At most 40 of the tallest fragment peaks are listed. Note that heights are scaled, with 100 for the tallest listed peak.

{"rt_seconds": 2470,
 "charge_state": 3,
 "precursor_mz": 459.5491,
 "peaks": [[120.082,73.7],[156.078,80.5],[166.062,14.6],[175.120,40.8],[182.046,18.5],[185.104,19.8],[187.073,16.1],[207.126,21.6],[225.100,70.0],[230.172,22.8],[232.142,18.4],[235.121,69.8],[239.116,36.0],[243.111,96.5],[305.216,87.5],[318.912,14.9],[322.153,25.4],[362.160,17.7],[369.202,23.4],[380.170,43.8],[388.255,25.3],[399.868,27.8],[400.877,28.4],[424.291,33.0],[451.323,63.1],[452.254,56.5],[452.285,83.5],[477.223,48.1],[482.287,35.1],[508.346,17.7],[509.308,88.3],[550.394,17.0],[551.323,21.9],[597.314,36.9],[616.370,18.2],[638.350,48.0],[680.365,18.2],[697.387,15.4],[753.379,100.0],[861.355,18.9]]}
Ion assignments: [(753.379, "b_4"), (243.111, "y_2"), (509.308, "b_2"), (305.216, "whole tag"), (452.285, "b_1"), (156.078, "y_1"), (120.082, "immonium F"), (225.100, "y_2-H2O"), (235.121, "int. PH"), (477.223, "y_4"), (638.350, "b_3"), (380.170, "y_3"), (239.116, "y_4++"), (424.291, "a_1"), (322.153, "int. PHS"), (207.126, "int. PH-CO"), (861.355, "y_8-CH4SO"), (362.160, "y_3-H2O"), (187.073, "int. GE")]
Call: [+304.2071]-FGEDM[+15.9949]PHSH
Est. probability: 99%
Modifications: a TMTpro tag on the N-terminus and oxidation on M5
Chemical formula: C53[13C]7H86N14[15N]2O19S
Neutral mass: 1375.625 Da

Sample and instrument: The specimen is from Mus musculus. The study examines how protein solubility in mouse cerebellum changes with age, profiling soluble and insoluble (insolubilome) tissue fractions. Samples were pooled in one 18-plex TMT set, and each run is one basic pH reverse phase fraction of that pooled mix. Recorded for this sample: run type: fraction series; material: cerebellum; fraction: 64. Digestion enzyme: trypsin. Fragment spectra were generated by HCD and measured on Orbitrap Exploris 480.